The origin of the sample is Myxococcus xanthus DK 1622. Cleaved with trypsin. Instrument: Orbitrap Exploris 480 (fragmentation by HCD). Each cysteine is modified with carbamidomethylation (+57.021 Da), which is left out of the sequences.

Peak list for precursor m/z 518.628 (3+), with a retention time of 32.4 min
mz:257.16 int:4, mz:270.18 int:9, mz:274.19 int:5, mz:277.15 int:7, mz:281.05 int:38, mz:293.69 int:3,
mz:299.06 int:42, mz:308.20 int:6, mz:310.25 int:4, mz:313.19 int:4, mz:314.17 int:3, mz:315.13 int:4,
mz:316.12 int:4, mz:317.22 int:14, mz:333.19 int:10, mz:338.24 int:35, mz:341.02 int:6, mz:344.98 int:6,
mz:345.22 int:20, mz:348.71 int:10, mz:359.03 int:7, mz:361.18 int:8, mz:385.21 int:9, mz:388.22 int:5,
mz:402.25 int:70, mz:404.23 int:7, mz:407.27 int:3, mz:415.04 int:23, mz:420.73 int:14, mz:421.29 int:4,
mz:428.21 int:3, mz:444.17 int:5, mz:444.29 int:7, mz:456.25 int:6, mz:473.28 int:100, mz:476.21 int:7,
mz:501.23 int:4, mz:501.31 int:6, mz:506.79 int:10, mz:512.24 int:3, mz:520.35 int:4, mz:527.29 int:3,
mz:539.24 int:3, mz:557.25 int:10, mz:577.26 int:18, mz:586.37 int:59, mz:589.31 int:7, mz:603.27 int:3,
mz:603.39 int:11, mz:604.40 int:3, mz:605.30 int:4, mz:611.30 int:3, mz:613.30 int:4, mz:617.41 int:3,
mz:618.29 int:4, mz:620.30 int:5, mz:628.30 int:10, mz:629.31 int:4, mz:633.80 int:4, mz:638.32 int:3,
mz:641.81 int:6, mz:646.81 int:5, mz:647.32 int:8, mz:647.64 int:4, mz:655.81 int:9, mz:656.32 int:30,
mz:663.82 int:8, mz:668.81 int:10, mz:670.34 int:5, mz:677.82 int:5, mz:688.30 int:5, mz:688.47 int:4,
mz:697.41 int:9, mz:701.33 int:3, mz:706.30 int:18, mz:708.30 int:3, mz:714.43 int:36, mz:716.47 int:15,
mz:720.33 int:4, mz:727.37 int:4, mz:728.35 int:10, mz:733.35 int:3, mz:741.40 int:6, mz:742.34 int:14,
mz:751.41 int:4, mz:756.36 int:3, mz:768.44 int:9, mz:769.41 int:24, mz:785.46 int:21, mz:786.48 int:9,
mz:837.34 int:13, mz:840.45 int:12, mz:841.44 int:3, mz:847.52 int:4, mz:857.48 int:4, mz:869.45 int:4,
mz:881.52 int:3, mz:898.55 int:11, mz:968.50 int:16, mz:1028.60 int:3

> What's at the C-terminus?
R = arginine.

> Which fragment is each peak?
| m/z | ion |
|---|---|
| 274.19 | y2+ +VR |
| 345.22 | y3+ +A |
| 402.25 | y4+ +G |
| 473.28 | y5+ +A |
| 586.37 | y6+ +L |
| 293.69 | y6++ |
| 714.43 | y7+ +Q |
| 785.46 | y8+ +A |
| 898.55 | y9+ +L |
| 270.18 | b3+ +LVG |
| 456.25 | b5+ +AD |
| 527.29 | b6+ +A |
| 656.32 | b7+ +E |
| 769.41 | b8+ +L |
| 840.45 | b9+ +A |
| 968.50 | b10+ +Q |
| 257.16 | y2-NH3+ |
| 697.41 | y7-NH3+ |
| 768.44 | y8-NH3+ |
| 881.52 | y9-NH3+ |
| 638.32 | b7-H2O+ |
| 751.41 | b8-H2O+ |
| 313.19 | internal LAQ |
| 314.17 | internal AEL |
| 315.13 | internal GADA |
| 316.12 | internal DAE |
| 385.21 | internal AELA |

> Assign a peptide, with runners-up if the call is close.
LVGADAELAQLAGAVR
Confidence in the match: 99%
Competing matches: none in contention

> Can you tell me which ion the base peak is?
m/z 473.28 represents y5+, namely the last 5 residues (AGAVR), charge 1+.

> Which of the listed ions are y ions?
y2, y3, y4, y5, y6, y7, y8 and y9.

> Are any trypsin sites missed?
No missed cleavages.